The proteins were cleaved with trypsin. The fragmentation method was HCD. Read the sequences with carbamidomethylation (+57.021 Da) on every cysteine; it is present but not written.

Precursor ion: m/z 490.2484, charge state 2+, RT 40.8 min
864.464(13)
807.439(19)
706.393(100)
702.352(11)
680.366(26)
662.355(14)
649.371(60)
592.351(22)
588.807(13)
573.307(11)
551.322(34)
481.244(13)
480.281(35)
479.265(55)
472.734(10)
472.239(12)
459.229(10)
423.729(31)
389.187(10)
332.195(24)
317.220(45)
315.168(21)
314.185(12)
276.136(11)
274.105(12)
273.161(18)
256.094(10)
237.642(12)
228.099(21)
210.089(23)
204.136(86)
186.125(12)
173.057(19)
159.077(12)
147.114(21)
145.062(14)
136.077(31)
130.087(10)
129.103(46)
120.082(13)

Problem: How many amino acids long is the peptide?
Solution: It contains 10 residues.

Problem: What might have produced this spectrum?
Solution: N[+0.9840]GTGGLFQGK
Probability: 0.99

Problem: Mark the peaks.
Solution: y7 = 706.393; y2 = 204.136; y6 = 649.371; y4 = 479.265; y1-H2O = 129.103; y9-H2O(2+) = 423.729; y3 = 332.195; y5 = 592.351; y1 = 147.114; y3-NH3 = 315.168; b2 = 173.057; y8 = 807.439; a2 = 145.062; F immonium = 120.082; y9 = 864.464; precursor-H2O(2+) = 481.244; y3-H2O = 314.185; y2-H2O = 186.125; b3 = 274.105; int(GT) = 159.077; int(FQ) = 276.136; b3-H2O = 256.094; y1-NH3 = 130.087

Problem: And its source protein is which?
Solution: Targeting protein for Xklp2 (TPX2, Q9ULW0), residues 49 to 58.

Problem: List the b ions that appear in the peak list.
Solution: b2 and b3.

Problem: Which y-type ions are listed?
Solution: y1, y2, y3, y4, y5, y6, y7, y8 and y9.